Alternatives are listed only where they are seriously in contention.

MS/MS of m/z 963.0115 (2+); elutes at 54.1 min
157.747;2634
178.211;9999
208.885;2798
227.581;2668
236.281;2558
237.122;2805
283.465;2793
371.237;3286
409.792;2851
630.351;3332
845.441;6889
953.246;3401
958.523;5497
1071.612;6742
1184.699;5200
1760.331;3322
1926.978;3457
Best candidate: TYGTGNFLLLNTGTTPVR [probable]
Calculated mass: 1924.0054 Da
Precursor mass error: +1.6 ppm
Explained intensity: 48%
Organism: Mycolicibacterium smegmatis
Neutral mass: 1924.008 Da
Order not shown by the fragments: T1-F7, N11-T12, G13-T15, P16-R18
Peaks accounted for: y8 (845.441); y10 (1071.612); y9 (958.523); y11 (1184.699); y6 (630.351); y3 (371.237); a2 (237.122)

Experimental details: Biological source: Mycolicibacterium smegmatis. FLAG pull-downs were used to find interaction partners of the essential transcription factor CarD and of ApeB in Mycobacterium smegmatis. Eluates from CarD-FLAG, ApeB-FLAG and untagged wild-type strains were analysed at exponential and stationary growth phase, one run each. Experimental condition: material: cells; genotype: ApeB-FLAG; treatment: anhydrotetracycline induction; dose: 10 ng/mL anhydrotetracycline; time: stationary phase (24 h); medium: Middlebrook 7H9 with 0.2% glycerol and 0.05% Tween 80; extract: anti-FLAG immunoprecipitation eluate. The digest was prepared with trypsin. The peptide ions were fragmented by HCD; the mass spectrometer was Orbitrap Fusion Lumos.